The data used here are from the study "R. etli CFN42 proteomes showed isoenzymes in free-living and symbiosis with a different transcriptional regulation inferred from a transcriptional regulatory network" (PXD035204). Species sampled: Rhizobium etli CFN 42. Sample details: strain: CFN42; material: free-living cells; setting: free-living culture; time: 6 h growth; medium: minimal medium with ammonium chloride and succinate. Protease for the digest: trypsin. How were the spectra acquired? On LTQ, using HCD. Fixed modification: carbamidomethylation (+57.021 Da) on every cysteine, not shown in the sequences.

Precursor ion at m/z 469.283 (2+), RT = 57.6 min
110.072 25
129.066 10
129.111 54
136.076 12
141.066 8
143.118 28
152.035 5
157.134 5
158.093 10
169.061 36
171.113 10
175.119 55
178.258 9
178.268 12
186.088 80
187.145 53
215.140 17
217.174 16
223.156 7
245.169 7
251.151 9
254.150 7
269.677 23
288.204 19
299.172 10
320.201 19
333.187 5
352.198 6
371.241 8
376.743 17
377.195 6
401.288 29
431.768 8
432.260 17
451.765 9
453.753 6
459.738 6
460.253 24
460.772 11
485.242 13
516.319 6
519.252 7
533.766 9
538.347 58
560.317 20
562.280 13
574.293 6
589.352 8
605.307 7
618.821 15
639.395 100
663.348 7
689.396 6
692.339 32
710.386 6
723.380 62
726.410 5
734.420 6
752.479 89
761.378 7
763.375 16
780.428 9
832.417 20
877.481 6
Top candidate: GQLTHLLR (prob. 0.99)
Mods: none | Formula: C41H72N14O11 | Cleavages seen: 6 of 7 | Protein match: SAM-dependent methyltransferase protein (RHE_CH03811, Q2K3M7) | Protein positions: 131-138 | Species: Rhizobium etli | Observed mass: 936.551 Da | Order taken from the database: G1-Q2
Peak assignments:
mz,ion
110.072,imm H
158.093,a(2)+
169.061,b(2)-NH3+
175.119,y(1)+
186.088,b(2)+
187.145,internal LT-CO
215.140,internal LT
223.156,internal HL-CO
251.151,internal HL
269.677,y(4)++
288.204,y(2)+
299.172,b(3)+
320.201,y(5)++
352.198,internal LTH
376.743,y(6)++
401.288,y(3)+
431.768,y(7)-H2O++
432.260,y(7)-NH3++
460.772,precursor-NH3++
538.347,y(4)+
639.395,y(5)+
752.479,y(6)+